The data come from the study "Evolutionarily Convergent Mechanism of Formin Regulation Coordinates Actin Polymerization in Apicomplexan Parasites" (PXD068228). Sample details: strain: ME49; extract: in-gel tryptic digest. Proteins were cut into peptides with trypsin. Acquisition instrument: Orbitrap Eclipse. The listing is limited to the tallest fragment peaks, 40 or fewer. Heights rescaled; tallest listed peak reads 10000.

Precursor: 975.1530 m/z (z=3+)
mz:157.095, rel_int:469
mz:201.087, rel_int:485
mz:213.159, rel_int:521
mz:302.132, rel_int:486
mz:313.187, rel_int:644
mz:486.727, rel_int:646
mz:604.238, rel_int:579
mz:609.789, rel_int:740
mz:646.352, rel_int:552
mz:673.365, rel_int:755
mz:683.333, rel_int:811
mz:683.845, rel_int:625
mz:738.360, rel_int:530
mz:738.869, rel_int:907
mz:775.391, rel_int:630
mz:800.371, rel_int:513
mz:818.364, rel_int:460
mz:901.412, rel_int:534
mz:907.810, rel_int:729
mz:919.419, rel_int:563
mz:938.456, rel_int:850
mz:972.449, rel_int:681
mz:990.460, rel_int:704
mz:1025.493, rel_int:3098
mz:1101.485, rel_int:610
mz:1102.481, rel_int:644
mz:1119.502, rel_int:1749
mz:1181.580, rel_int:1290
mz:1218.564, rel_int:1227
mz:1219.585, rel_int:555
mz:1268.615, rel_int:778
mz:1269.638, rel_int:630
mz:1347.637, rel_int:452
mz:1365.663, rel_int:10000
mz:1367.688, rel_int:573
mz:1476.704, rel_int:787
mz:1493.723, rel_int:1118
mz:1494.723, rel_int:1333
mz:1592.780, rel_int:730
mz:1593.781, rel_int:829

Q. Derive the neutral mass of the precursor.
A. Evaluating 3 × (m/z − 1.00728) gives 2922.437 Da.

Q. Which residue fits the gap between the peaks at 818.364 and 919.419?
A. The gap is 101.055, which matches threonine (T), residue mass 101.048.

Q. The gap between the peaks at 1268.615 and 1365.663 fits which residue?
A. With a residue mass of 97.053, proline (P) matches the gap of 97.048.

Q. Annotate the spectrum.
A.
157.095,int GV
201.087,int AE
213.159,int VI
604.238,b5
646.352,y6
683.333,y13^2
738.360,y14-18^2
775.391,y7
800.371,b7-18
818.364,b7
901.412,b8-18
919.419,b8
938.456,y8
972.449,b9-18
990.460,b9
1025.493,y9
1101.485,b10-18
1102.481,b10-17
1119.502,b10
1181.580,y11
1218.564,b11
1268.615,y12
1347.637,y13-18
1365.663,y13
1476.704,y14-17
1493.723,y14
1494.723,y14+i
1592.780,y15
1593.781,y15+i

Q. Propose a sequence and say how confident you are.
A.
1. TMQNETLTAEVIVQPSGVSYETAEVAR (prob. 0.99)

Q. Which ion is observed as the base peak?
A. The signal at m/z 1365.663 corresponds to y13, namely the last 13 residues (PSGVSYETAEVAR), charge 1+.

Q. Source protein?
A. Alveolin domain containing intermediate filament IMC12 (IMC12, A0A125YQN0), residues 210 to 236.